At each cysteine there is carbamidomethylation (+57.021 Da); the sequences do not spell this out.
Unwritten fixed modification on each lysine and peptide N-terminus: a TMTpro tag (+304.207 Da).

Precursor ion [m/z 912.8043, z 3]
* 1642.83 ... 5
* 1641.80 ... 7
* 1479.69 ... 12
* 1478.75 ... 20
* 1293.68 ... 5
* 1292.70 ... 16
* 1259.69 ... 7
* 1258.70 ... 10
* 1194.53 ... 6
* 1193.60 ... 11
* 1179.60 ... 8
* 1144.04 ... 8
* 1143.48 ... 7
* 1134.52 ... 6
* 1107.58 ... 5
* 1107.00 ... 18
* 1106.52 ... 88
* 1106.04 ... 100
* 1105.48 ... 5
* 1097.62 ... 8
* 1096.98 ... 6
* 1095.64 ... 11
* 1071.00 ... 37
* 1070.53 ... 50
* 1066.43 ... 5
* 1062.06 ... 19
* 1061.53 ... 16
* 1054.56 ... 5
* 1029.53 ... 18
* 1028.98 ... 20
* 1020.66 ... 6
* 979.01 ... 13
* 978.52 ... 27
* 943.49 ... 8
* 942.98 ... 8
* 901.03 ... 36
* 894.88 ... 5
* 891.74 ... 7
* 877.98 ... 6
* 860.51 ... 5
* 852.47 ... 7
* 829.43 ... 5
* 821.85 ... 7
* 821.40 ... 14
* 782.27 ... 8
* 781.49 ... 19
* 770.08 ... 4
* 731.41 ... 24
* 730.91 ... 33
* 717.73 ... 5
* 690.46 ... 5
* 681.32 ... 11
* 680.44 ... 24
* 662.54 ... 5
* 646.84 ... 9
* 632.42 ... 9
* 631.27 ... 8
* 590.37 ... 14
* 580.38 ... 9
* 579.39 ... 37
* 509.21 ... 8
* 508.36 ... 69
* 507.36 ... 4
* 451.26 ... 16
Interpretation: NTACADEILSVYGEGATTAGK
How sure: 99%
PTMs: only the fixed ones; Calculated monoisotopic mass: 2735.3933 Da; Matched intensity: 59%; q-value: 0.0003; From protein: phosphoserine phosphatase (KY5_1405c, A0A291Q4J3); Position in protein: 144-164; Protein's organism: Streptomyces formicae; Precursor neutral mass: 2735.391 Da; Order taken from the database: N1-E7, G13-G15
Peak annotations:
b19-H2O 2+	1106.04
y2	508.36
b18-H2O 2+	1070.53
y3	579.39
b11-H2O 2+	730.91
b16 2+	978.52
y4	680.44
b11	1478.75
b17 2+	1028.98
y5	781.49
y1	451.26
b9	1292.70
b8 2+	590.37
b12 2+	821.40
b11 isotope	1479.69
y4 isotope	681.32
y9	1095.64
y10	1258.70
b9 2+	646.84
y3 isotope	580.38
b8	1179.60
b20 2+	1144.04
y2 isotope	509.21
b15 2+	942.98
b12	1641.80
y6	852.47
y10 isotope	1259.69
b20-H2O 2+	1134.52
b12 isotope	1642.83
b10 2+	690.46
b7	1066.43
b9 isotope	1293.68

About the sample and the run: The analysed material came from Streptomyces formicae. Sample details: material: whole-cell biomass; medium: SFM agar; time: 5 days growth. The digest was prepared with trypsin. Fragment spectra were generated by CID and measured on Orbitrap Eclipse. Expect fragment mass errors of up to 0.5 m/z.